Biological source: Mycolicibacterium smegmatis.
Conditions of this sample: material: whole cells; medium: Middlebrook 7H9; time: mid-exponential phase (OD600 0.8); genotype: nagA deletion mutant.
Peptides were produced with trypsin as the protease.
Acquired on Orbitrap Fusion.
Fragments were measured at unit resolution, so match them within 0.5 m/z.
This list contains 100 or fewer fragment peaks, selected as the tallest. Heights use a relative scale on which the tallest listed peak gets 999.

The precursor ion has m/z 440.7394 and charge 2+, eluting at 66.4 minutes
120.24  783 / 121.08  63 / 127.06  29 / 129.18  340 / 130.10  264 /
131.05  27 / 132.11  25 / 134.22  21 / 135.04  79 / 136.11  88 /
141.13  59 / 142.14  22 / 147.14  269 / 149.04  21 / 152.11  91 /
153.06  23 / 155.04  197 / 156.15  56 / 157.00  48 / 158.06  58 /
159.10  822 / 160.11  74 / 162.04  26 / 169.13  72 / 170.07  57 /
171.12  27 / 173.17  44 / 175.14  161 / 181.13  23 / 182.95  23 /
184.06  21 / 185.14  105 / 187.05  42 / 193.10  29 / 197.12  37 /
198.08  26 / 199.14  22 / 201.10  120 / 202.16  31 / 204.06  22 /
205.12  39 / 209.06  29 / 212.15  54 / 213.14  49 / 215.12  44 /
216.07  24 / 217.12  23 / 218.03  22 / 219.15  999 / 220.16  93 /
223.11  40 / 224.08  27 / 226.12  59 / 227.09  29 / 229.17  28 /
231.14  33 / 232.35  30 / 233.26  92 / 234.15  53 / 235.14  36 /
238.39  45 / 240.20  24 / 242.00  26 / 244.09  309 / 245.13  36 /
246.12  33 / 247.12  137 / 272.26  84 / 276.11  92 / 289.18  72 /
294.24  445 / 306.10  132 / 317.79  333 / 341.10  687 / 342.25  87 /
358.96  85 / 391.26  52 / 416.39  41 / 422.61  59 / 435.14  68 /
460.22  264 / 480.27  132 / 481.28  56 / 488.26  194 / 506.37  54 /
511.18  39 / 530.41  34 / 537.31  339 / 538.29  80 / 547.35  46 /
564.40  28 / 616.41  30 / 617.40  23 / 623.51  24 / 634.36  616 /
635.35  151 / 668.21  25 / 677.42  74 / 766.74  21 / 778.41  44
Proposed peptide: FVPGWFK 0.95
Formula: C47H61N9O8
Theoretical neutral mass: 879.4643 Da
Mass error: -0.1 ppm
Share of listed intensity explained: 43%
Bond coverage: 5 of 6
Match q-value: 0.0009
Measured neutral mass: 879.464 Da
Stretches of unproven order: F1-V2
Interpreted peaks: 147.14 [y_1 +K], 294.24 [y_2 +F], 480.27 [y_3 +W], 537.31 [y_4 +G], 634.36 [y_5 +P], 317.79 [y_5 2+], 247.12 [b_2 +FV], 129.18 [y_1-H2O], 276.11 [y_2-H2O], 229.17 [b_2-H2O], 219.15 [a_2], 159.10 [imm. W], 481.28 [y_3 13C], 538.29 [y_4 13C], 635.35 [y_5 13C]